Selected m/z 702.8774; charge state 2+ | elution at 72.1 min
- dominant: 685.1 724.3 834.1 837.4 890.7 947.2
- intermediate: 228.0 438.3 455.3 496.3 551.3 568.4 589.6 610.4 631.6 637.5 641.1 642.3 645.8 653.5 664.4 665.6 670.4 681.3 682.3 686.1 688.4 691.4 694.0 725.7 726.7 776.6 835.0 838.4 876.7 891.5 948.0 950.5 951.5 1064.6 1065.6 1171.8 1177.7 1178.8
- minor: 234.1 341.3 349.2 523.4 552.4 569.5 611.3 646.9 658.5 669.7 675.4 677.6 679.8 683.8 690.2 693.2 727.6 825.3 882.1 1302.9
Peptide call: INLNILNNFDSK
Confidence: 99%
Modifications: none | Elemental formula: C62H101N17O20 | Intensity explained: 53% | Bond coverage: 9 of 11 | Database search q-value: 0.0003 | Residues the ladder does not order: I1-N2, S11-K12
Labelled peaks: 228.0 b2, 234.1 y2, 341.3 b3, 349.2 y3, 438.3 b4-NH3, 455.3 b4, 496.3 y4, 551.3 b5-NH3, 552.4 b5-NH3 isotope, 568.4 b5, 569.5 b5 isotope, 610.4 y5, 611.3 y5 isotope, 637.5 y11-H2O²⁺, 653.5 a6, 664.4 b6-NH3, 694.0 precursor-H2O²⁺, 724.3 y6, 837.4 y7, 838.4 y7 isotope, 891.5 b8-H2O, 950.5 y8, 951.5 y8 isotope, 1064.6 y9, 1065.6 y9 isotope, 1171.8 b10, 1177.7 y10, 1178.8 y10 isotope

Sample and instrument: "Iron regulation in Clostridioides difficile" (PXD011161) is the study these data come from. Source species: Clostridioides difficile 050-P50-2011. Sample details: material: cells (cytoplasmic proteome); genotype: wild type; treatment: high iron; dose: 15 µM iron; time: exponential growth phase; medium: Clostridium difficile minimal medium (CDMM). Digestion enzyme: trypsin. Instrument and fragmentation method: LTQ Orbitrap Elite, CID. Fragment tolerance: 0.5 m/z.